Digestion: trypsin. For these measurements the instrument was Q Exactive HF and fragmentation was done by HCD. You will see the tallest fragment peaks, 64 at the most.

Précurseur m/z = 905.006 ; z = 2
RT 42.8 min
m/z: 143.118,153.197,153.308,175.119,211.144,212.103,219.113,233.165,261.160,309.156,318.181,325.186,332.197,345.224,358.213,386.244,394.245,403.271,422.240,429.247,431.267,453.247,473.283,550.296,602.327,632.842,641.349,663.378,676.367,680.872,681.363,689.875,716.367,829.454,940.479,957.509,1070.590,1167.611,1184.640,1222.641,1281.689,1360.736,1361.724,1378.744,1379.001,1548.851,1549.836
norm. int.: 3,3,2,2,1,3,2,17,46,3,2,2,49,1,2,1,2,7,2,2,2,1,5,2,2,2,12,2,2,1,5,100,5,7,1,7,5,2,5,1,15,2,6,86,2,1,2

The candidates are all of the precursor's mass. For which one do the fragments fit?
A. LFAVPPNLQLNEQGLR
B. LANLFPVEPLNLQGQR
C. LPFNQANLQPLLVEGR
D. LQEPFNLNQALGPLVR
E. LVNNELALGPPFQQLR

A (LFAVPPNLQLNEQGLR). For the b and y ions, the match counts are 17 for A, 1 for B, 3 for C, 1 for D and 1 for E.

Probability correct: 99%
Peak labels:
175.119	y1
212.103	int(PN)
219.113	int(FA)
233.165	a2
261.160	b2
309.156	int(PPN)
318.181	int(FAV)
325.186	int(PNL)
332.197	b3
345.224	y3
403.271	a4
422.240	int(PPNL)
431.267	b4
453.247	int(PNLQ)
473.283	y4
550.296	int(PPNLQ)
602.327	y5
632.842	y11-NH3++
641.349	y11++
663.378	int(PPNLQL)
680.872	y12-H2O++
681.363	y12-NH3++
689.875	y12++
716.367	y6
829.454	y7
940.479	y8-NH3
957.509	y8
1070.590	y9
1167.611	y10-NH3
1184.640	y10
1281.689	y11
1360.736	y12-H2O
1361.724	y12-NH3
1378.744	y12
1548.851	y14